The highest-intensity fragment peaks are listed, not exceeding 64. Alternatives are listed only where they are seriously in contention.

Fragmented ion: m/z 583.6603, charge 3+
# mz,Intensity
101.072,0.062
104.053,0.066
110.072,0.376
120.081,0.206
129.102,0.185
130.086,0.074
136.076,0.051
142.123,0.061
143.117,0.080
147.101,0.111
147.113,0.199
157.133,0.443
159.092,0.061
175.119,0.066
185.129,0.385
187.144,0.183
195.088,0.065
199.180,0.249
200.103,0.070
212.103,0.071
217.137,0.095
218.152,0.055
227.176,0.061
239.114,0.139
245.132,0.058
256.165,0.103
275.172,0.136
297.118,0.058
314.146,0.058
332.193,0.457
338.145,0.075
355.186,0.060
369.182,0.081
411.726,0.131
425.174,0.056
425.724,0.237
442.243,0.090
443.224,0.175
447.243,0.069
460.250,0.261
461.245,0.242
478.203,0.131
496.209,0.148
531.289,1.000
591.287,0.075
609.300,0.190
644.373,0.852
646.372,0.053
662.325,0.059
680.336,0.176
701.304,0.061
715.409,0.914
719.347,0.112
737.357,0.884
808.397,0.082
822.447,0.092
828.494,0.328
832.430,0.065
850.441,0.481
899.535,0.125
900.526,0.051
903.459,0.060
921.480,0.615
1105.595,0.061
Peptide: EAHSALAGLALAIAQGGAK [99%]
Modifications: none; Monoisotopic mass: 1747.9581 Da; Bonds covered: 15 of 18; Species: Chlamydomonas reinhardtii; Precursor neutral mass: 1747.959 Da
Peak identities:
y1 147.113
y2 218.152
y3 275.172
y4 332.193
y5 460.250
y6 531.289
y7 644.373
y8 715.409
y9 828.494
y10 899.535
b3 338.145
b4 425.174
b6 609.300
b7 680.336
b8 737.357
b8++ 369.182
b9 850.441
b9++ 425.724
b10 921.480
b10++ 461.245
b12 1105.595
y1-H2O 129.102
y1-NH3 130.086
y5-NH3 443.224
b5-H2O 478.203
b6-H2O 591.287
b7-H2O 662.325
b8-H2O 719.347
b9-H2O 832.430
b10-H2O 903.459
a9 822.447
internal AL-CO 157.133
internal AL 185.129
internal AQ 200.103
internal ALA 256.165
internal AQGG 314.146
imm. Q 101.072
imm. H 110.072

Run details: Origin (species): Chlamydomonas reinhardtii. Experimental condition: strain: 21gr (CC-1690, mt+); genotype: wild type; material: cilia. The proteins were cleaved with trypsin. MS instrument: Q Exactive HF | fragmentation: HCD.